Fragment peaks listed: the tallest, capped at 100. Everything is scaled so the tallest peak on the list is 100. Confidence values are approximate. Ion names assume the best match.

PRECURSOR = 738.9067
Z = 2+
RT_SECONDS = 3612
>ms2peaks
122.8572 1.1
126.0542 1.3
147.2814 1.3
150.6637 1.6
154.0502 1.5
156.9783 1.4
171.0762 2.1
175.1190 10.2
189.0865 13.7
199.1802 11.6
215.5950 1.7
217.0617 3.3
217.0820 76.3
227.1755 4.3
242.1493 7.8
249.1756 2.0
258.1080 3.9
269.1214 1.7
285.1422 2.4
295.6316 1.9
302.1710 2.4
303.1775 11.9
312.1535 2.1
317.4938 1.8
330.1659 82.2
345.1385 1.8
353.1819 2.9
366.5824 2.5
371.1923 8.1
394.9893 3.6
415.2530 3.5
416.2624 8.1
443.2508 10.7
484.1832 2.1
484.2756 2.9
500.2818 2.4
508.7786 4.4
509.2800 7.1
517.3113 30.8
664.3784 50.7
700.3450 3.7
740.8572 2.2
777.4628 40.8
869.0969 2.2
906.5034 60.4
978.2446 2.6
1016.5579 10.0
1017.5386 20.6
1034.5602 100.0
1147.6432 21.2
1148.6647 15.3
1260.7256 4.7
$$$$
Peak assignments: 175.1190 y1 +R; 303.1775 y2 +Q; 416.2624 y3 +L; 517.3113 y4 +T; 664.3784 y5 +F; 777.4628 y6 +L; 906.5034 y7 +E; 1034.5602 y8 +Q; 1147.6432 y9 +I; 1260.7256 y10 +L; 217.0820 b2 +SE; 330.1659 b3 +L; 443.2508 b4 +I; 700.3450 b6 +QE; 500.2818 y4-NH3; 1016.5579 y8-H2O; 1017.5386 y8-NH3; 508.7786 y8-H2O++; 312.1535 b3-H2O; 189.0865 a2; 302.1710 a3; 415.2530 a4; 199.1802 int. LI-CO; 227.1755 int. LI; 242.1493 int. IQ; 258.1080 int. QE; 353.1819 int. IQE-H2O; 371.1923 int. IQE; 484.2756 int. ELIQ
Candidate: SELIQELFTLQR, probability 99%
PTMs: none | Elemental formula: C66H109N17O21 | Error: +0.3 ppm | Bond coverage: 10 of 11 | Source protein: Coiled-coil domain-containing protein 172 (CCDC172, P0C7W6) | Precursor neutral mass: 1475.799 Da | Order not shown by the fragments: S1-E2

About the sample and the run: Sample from Homo sapiens. Digestion enzyme: trypsin. Frag. method: HCD.